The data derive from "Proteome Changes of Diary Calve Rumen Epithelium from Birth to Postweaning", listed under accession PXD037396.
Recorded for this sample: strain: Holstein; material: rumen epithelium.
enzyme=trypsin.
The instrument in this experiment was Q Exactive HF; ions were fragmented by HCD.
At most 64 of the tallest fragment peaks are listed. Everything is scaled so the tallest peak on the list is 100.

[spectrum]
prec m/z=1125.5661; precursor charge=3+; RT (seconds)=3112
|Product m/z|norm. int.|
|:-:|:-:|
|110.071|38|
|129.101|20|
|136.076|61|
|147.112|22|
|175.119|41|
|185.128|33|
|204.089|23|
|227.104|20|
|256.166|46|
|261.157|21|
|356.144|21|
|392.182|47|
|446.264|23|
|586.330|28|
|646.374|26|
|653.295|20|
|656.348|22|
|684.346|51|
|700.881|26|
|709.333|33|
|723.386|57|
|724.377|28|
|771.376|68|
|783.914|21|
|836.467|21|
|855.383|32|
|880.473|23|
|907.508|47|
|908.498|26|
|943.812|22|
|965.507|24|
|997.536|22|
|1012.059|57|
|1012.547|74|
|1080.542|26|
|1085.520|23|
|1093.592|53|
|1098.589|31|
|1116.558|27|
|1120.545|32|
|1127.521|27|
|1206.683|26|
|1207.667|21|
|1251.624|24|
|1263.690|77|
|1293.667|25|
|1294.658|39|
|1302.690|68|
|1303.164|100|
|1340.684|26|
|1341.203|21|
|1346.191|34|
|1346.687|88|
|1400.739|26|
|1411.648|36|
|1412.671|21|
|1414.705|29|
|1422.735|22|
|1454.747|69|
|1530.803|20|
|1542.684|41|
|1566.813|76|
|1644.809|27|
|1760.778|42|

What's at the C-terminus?
R = arginine.

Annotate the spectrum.
110.071  imm. H
136.076  imm. Y
175.119  y1
185.128  b2
256.166  b3
392.182  int(YID)
586.330  y6
656.348  a6
684.346  b6
700.881  y13++
723.386  y7
771.376  b7
836.467  y8
907.508  y9
1093.592  y10
1206.683  y11
1263.690  y12
1293.667  y24-H2O++
1346.191  y25++
1346.687  y25++ M+1
1400.739  y13
1414.705  y26++
1644.809  y15

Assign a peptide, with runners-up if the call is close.
ALAYQHSPSTYIDLAVDEHGLWAIHSGPGIR [almost certain]

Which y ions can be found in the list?
y1, y6, y7, y8, y9, y10, y11, y12, y13, y15, y25 and y26.